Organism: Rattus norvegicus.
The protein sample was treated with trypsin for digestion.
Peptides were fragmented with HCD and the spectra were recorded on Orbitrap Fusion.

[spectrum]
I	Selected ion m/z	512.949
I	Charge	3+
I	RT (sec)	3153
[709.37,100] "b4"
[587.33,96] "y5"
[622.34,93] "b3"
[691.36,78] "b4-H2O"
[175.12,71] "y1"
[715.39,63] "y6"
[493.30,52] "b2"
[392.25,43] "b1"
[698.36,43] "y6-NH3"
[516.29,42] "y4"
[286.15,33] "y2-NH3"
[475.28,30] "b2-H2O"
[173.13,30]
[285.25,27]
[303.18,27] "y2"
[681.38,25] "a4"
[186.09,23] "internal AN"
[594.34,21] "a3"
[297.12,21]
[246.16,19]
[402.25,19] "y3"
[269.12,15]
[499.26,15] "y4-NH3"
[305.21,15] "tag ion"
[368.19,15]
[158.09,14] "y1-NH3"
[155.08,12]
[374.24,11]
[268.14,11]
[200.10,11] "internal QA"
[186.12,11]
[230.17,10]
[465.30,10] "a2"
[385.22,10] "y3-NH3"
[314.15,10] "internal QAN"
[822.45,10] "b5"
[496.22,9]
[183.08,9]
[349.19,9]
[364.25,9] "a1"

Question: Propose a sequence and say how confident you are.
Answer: (tmtpro)-STESLQANVQR (prob. 99%)

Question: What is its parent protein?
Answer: Large ribosomal subunit protein eL13 (Rpl13, P41123), residues 106 to 116; number of other genes with the same peptide: 5.

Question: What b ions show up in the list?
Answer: b1, b2, b3, b4 and b5.